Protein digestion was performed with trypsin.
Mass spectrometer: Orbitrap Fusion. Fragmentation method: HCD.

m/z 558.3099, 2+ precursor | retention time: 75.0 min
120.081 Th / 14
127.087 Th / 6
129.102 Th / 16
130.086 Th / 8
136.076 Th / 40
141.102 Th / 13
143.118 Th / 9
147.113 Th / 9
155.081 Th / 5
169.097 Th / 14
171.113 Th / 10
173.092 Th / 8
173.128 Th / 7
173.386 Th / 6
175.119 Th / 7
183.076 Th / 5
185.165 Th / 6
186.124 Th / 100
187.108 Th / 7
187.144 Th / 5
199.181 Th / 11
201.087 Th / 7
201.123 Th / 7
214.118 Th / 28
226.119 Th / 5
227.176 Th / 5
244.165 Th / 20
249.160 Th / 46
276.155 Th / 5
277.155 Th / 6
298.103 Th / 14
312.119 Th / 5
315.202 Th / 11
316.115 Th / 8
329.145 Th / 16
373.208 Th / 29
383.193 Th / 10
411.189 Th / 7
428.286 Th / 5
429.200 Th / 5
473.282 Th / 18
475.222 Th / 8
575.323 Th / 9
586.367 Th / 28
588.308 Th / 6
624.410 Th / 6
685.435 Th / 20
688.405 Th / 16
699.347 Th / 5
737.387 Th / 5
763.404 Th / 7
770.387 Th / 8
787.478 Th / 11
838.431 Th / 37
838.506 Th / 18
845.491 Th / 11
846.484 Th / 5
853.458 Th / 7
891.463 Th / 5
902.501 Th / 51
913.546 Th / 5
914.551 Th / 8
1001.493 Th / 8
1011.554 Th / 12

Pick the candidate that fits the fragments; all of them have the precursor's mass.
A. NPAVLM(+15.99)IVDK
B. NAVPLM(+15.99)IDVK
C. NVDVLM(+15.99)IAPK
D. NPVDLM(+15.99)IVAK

Option C: NVDVLM(+15.99)IAPK. Series b and y, matched ions: 1 for A, 1 for B, 10 for C and 1 for D.

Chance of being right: 99%
Peak labels: 129.102 y1-H2O, 130.086 y1-NH3, 147.113 y1, 186.124 a2, 214.118 b2, 244.165 y2, 312.119 b3-NH3, 315.202 y3, 329.145 b3, 411.189 b4-NH3, 428.286 y4, 473.282 internal VLM(+15.99)I, 475.222 internal DVLM(+15.99), 575.323 y5, 624.410 y6-CH4SO, 688.405 y6, 787.478 y7, 838.506 y8-CH4SO, 902.501 y8